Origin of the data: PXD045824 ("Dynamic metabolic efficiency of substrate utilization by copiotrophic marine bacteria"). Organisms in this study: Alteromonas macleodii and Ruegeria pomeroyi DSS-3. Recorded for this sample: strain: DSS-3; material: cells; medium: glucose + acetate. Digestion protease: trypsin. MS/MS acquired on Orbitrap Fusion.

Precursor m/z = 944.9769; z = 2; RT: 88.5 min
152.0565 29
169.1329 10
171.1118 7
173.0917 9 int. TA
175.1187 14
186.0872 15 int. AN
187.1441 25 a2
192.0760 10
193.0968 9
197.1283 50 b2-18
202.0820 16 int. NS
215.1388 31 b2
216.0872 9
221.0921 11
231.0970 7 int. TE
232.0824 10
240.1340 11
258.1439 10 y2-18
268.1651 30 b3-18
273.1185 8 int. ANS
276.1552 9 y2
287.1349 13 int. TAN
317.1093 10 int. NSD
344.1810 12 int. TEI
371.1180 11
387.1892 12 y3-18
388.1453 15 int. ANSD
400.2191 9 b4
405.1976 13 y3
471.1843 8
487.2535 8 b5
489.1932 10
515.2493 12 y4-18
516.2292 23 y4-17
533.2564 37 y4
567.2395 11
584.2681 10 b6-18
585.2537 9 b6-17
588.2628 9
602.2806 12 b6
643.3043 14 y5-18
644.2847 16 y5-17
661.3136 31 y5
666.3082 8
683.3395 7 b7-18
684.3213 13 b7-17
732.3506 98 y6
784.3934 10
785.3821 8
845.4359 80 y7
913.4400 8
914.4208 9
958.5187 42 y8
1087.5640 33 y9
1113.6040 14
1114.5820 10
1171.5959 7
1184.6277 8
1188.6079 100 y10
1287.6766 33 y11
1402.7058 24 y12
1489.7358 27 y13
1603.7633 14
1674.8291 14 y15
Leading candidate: LTANSDVTEIIAQQEEK, 99%
PTMs: none
Formula: C79H133N21O32
Matched intensity: 78%
Bonds covered: 13 of 16
Source protein: LysM domain protein (SPO1062, Q5LUJ2)